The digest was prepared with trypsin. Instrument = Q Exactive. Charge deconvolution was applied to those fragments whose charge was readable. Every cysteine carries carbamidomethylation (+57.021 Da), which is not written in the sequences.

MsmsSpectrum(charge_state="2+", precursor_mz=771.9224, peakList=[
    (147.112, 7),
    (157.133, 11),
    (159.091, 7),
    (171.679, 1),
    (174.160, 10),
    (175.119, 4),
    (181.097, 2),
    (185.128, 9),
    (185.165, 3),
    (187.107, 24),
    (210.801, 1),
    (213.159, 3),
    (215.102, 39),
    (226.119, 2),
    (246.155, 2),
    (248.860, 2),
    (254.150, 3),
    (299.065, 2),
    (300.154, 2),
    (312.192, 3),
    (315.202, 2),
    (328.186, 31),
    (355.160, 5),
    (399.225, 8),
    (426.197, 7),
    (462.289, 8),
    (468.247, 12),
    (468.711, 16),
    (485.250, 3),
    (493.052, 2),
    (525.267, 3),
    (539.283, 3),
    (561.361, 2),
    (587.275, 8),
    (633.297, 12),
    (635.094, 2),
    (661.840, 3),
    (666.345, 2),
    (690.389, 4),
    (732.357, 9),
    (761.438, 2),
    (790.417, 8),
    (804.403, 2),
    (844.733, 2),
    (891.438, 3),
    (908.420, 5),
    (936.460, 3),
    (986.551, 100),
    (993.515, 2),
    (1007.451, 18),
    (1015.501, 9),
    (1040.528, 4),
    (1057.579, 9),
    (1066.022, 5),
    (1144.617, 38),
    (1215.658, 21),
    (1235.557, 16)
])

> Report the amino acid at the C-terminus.
Lysine, symbol K.

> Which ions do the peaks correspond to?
[(147.112, "y1"), (462.289, "y4"), (561.361, "y5"), (761.438, "y7"), (986.551, "y9"), (1057.579, "y10"), (1144.617, "y11"), (1215.658, "y12"), (215.102, "b2"), (328.186, "b3"), (399.225, "b4"), (468.247, "b5-H2O"), (539.283, "b6-H2O"), (187.107, "a2"), (157.133, "int. LA-CO"), (185.128, "int. LA"), (185.165, "int. VL-CO"), (213.159, "int. VL"), (226.119, "int. PQ"), (300.154, "int. AEV"), (426.197, "int. PQAE"), (525.267, "int. PQAEV")]

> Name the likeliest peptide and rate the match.
DVLASAPQAEVTTLK (confident)